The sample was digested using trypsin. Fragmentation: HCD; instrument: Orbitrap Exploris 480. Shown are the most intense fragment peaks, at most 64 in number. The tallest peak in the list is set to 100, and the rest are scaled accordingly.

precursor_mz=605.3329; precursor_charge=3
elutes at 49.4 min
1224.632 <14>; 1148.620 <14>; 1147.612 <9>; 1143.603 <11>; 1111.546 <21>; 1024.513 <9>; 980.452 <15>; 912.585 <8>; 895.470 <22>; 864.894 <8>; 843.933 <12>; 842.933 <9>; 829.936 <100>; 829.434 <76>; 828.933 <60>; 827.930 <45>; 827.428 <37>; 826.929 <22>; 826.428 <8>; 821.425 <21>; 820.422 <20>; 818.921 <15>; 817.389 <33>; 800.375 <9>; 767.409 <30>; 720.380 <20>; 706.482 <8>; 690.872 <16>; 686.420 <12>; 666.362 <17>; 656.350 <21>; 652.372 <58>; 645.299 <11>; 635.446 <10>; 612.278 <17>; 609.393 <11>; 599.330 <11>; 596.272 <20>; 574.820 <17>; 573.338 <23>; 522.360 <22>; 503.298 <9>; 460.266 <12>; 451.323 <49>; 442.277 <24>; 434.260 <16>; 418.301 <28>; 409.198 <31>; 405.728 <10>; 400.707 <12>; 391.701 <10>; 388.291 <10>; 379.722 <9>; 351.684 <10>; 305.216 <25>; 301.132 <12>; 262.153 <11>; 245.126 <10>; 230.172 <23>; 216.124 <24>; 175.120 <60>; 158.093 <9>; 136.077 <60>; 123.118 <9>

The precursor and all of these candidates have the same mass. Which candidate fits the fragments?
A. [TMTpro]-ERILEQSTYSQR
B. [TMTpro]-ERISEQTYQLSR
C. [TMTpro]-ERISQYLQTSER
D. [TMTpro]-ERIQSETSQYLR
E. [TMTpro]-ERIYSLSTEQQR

Which one? B, [TMTpro]-ERISEQTYQLSR.

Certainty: near certain, 99%
Peak annotations: y1 +R 175.120, y2 +S 262.153, y4 +QL 503.298, y5 +Y 666.362, y6 +T 767.409, y7 +Q 895.470, y8 +E 1024.513, y9 +S 1111.546, y10 +I 1224.632, y11++ +R 690.872, b1 +[TMTpro]-E 434.260, b5++ 460.266, b7 +QT 1148.620, b7++ 574.820, b8++ +Y 656.350, b9++ +Q 720.380, y1-NH3 158.093, y2-NH3 245.126, b2-NH3 573.338, b3-NH3 686.420, prec-H2O+++ 599.330, imm(Y) 136.077, intact tag 305.216